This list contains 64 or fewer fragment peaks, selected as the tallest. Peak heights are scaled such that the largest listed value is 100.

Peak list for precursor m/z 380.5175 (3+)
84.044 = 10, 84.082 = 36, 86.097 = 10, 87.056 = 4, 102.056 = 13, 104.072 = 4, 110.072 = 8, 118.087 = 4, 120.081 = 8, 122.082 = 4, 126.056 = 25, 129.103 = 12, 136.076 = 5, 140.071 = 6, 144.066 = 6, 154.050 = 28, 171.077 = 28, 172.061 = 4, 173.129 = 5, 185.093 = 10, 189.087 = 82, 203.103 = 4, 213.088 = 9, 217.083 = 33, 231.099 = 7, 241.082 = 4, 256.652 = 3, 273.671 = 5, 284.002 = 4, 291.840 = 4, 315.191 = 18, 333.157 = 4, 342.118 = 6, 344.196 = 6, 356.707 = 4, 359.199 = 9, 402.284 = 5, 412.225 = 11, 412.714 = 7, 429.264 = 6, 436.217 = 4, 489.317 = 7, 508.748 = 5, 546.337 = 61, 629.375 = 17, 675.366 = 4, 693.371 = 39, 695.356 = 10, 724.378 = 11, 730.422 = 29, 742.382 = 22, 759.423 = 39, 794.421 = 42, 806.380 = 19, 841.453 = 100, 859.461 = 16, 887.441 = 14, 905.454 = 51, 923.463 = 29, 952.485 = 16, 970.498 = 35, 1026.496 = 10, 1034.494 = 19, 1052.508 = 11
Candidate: SEETM[Oxidation]GSRKV
Match probability: 99%
PTMs: oxidation on M5; Chemical formula: C44H78N14O19S; Calculated monoisotopic mass: 1138.5288 Da; Precursor error: +1.6 ppm; Share of listed intensity explained: 48%; Protein match: ATP-dependent RNA helicase DDX18 (DDX18, Q9NVP1); Location: 44-53; Organism: Homo sapiens; Order not shown by the fragments: R8-K9
Annotation:
- y1 +V, 118.087
- y3 +RK, 402.284
- y4 +S, 489.317
- y5 +G, 546.337
- y5(2+), 273.671
- y6 +M[Oxidation], 693.371
- y7 +T, 794.421
- y8 +E, 923.463
- y9 +E, 1052.508
- b2 +SE, 217.083
- y6-64, 629.375
- y6-18, 675.366
- y7-64, 730.422
- y8-64, 859.461
- y8-18, 905.454
- y9-18, 1034.494
- a2, 189.087
- immonium E-18, 84.044
- immonium K-17, 84.082
- immonium E, 102.056

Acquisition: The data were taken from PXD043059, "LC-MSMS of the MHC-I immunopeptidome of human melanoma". Sample species: Homo sapiens. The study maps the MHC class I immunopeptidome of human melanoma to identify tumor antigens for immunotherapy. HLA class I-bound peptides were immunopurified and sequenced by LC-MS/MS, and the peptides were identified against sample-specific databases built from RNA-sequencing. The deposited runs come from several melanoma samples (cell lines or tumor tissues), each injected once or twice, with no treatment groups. Conditions of this sample: extract: MHC class I immunoprecipitated peptides. The peptides went into the measurement without being digested by a protease. For these measurements the instrument was orbitrap.